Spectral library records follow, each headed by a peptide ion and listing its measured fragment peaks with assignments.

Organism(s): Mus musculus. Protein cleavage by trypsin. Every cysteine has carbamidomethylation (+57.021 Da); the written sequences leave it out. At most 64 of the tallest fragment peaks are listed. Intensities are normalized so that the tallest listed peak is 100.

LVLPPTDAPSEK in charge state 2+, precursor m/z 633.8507
102.055;8% [imm E]
110.071;22%
120.081;15%
129.102;39% [y1-H2O]
130.086;6% [y1-NH3]
136.076;19%
143.118;24%
147.113;12% [y1]
171.113;8%
173.128;6%
175.119;22%
183.113;16%
183.149;8% [internal LP-CO]
185.164;32% [a2]
201.123;32%
211.108;7%
211.144;7% [internal LP]
213.160;51% [b2]
215.139;4%
221.128;4%
223.155;5%
228.134;4%
249.098;6%
251.150;9%
274.187;7%
280.111;4%
290.160;4%
308.170;8%
326.244;5% [b3]
411.188;7% [internal PPTD]
422.704;12% [y8^2]
434.220;5%
460.241;9% [y4]
462.228;4% [y9-H2O^2]
471.232;100% [y9^2]
482.223;5% [internal PPTDA]
503.239;8%
518.272;5%
530.305;5%
531.278;10% [y5]
594.957;7%
595.290;5%
601.344;7%
618.266;13%
672.377;7%
701.830;15%
729.307;5%
745.404;7%
747.310;21%
782.450;5%
786.885;8%
795.351;6%
832.403;9%
844.403;35% [y8]
875.404;4%
908.463;4%
919.445;13%
923.446;6% [y9-H2O]
941.456;61% [y9]
1038.477;5%
1054.536;7% [y10]
1066.512;9%
1152.505;11%
1153.524;4%
Match probability: 99%